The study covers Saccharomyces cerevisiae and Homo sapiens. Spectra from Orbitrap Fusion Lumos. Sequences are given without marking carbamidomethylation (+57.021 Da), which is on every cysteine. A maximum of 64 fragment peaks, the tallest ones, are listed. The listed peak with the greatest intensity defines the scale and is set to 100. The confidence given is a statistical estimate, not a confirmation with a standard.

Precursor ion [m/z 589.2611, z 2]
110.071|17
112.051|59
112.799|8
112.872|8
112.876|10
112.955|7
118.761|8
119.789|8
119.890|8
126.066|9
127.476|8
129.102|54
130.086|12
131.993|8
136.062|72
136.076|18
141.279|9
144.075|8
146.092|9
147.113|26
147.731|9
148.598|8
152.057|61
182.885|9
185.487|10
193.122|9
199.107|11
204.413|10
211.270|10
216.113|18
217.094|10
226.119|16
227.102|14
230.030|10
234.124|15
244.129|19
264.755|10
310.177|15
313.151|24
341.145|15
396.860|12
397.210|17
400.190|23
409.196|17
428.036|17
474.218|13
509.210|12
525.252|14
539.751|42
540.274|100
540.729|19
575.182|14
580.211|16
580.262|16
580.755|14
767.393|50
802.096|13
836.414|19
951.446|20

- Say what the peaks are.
  y1 +K 147.11, y2 +Y 310.18, y3 +S 397.21, y7 767.39, b2 +KD 244.13, y1-18 129.10, y1-17 130.09, y8-98 836.41, y9-98 951.45, b2-18 226.12, b2-17 227.10, b3-98 313.15, prec-98(2+) 540.27, imm. Y 136.08

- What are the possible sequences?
  KDS[+79.9663]PSSVSYK, 0.99

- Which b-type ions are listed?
  b2.

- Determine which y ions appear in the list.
  y1, y2, y3 and y7.

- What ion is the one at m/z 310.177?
  The peak at m/z 310.177 is assigned to y2, which represents the last 2 residues (YK), charge 1+.

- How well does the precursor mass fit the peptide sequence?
  Using the theoretical m/z of 589.2605, one obtains an error of +1.1 ppm.